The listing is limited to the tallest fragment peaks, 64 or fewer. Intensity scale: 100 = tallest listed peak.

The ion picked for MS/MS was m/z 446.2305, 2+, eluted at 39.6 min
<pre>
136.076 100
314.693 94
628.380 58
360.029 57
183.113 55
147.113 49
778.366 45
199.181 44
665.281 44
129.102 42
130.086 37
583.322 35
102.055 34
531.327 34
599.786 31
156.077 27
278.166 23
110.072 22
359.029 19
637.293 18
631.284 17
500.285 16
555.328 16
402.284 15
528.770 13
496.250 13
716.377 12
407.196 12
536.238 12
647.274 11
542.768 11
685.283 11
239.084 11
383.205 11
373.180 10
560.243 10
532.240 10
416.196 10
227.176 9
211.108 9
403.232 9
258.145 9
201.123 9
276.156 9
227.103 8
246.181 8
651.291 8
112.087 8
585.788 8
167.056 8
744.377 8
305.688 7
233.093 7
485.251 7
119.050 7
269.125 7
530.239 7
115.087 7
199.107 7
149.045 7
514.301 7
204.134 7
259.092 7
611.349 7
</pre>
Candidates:
  ILEEMEK (98%)
PTMs: none
Precursor error: +5.1 ppm
Matched intensity: 28%
Backbone bonds with an ion: 6 of 6
Precursor neutral mass: 890.446 Da
Explained peaks: 147.113 -> y_1 | 778.366 -> y_6 | 199.181 -> a_2 | 665.281 -> y_5 | 129.102 -> y_1-H2O | 130.086 -> y_1-NH3 | 102.055 -> E immonium | 407.196 -> y_3 | 536.238 -> y_4 | 647.274 -> y_5-H2O | 227.176 -> b_2 | 258.145 -> y_2-H2O | 276.156 -> y_2

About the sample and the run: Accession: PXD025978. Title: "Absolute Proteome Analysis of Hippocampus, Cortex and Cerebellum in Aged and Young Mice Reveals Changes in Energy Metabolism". Sample species: Mus musculus. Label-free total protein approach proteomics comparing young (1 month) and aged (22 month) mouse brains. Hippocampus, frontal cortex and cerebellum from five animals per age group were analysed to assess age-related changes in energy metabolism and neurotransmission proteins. Recorded for this sample: strain: C57BL/10J; extract: SDS lysate, MED FASP LysC and trypsin digest. Proteolysis was carried out with trypsin. Note that the data were acquired on Q Exactive HF with HCD fragmentation.